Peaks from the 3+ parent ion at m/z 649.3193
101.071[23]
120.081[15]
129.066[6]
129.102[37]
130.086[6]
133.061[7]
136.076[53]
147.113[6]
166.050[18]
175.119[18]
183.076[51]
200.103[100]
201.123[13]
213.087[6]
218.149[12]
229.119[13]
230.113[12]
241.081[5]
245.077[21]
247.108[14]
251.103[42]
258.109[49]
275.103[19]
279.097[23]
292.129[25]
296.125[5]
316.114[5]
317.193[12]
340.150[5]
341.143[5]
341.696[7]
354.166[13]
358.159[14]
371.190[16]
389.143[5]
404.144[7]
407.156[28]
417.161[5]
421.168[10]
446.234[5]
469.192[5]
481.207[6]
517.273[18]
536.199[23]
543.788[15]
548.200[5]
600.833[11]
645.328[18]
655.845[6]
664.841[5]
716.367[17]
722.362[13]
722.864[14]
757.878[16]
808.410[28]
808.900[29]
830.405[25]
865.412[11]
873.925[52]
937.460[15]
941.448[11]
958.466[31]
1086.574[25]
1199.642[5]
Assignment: AQMTADEIKQNAQAEAAR
Reliability: very high, 99%
PTMs: none
Molecular formula: C78H132N26O30S
Precursor error: +1.9 ppm
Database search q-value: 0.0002
Observed mass: 1944.936 Da
Order not fixed by the main ion series: A1-Q2
Ions assigned: 175.119 = y1 | 317.193 = y3 | 446.234 = y4 | 517.273 = y5 | 645.328 = y6 | 716.367 = y7 | 830.405 = y8 | 958.466 = y9 | 1086.574 = y10 | 543.788 = y10(2+) | 1199.642 = y11 | 664.841 = y12(2+) | 722.362 = y13(2+) | 757.878 = y14(2+) | 808.410 = y15(2+) | 873.925 = y16(2+) | 200.103 = b2 | 941.448 = y9-17 | 655.845 = y12-18(2+) | 865.412 = y16-17(2+) | 183.076 = b2-17 | 245.077 = DE internal | 316.114 = ADE internal | 340.150 = DEI-18 internal | 358.159 = DEI internal | 417.161 = TADE internal | 101.071 = immonium Q | 722.864 = y13(2+) iso1

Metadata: Peptides were produced with trypsin as the protease. Fragmentation by HCD; spectra measured on Q Exactive HF.